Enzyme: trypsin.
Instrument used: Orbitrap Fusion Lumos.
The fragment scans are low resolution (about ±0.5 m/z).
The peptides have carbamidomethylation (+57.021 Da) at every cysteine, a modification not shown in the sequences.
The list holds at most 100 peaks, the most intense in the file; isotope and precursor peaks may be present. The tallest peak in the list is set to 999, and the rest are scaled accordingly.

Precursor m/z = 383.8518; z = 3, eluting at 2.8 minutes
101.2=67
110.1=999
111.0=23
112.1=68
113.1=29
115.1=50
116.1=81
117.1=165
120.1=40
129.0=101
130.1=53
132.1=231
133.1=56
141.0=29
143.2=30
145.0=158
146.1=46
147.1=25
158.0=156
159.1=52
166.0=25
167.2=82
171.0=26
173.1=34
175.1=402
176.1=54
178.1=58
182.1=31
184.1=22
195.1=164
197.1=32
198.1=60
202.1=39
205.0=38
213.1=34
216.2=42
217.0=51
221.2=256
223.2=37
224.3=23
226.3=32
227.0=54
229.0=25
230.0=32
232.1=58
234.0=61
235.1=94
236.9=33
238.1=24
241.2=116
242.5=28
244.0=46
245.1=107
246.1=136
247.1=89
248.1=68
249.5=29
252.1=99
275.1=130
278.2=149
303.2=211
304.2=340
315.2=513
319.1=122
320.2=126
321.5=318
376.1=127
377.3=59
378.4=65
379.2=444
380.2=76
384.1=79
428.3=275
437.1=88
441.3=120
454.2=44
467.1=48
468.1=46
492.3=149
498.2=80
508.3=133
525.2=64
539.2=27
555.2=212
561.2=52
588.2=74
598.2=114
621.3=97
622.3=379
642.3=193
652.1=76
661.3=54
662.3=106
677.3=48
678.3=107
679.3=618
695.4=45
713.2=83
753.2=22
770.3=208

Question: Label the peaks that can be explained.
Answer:
* 175.1 = y1 +R
* 304.2 = y2 +E
* 441.3 = y3 +H
* 221.2 = y3++
* 498.2 = y4 +G
* 555.2 = y5 +G
* 278.2 = y5++
* 642.3 = y6 +S
* 321.5 = y6++
* 713.2 = y7 +A
* 770.3 = y8 +G
* 454.2 = y9++ +H
* 437.1 = b4
* 508.3 = b5 +A
* 110.1 = Imm-H

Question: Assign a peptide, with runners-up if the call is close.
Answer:
1. (ac)-SLHGASGGHER (99%)

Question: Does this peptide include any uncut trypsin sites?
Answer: The peptide contains none.

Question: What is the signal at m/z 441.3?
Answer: m/z 441.3 is labelled y3, which refers to the last 3 residues (HER), charge 1+.

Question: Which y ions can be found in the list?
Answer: y1, y2, y3, y4, y5, y6, y7, y8 and y9.

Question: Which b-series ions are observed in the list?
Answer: b4 and b5.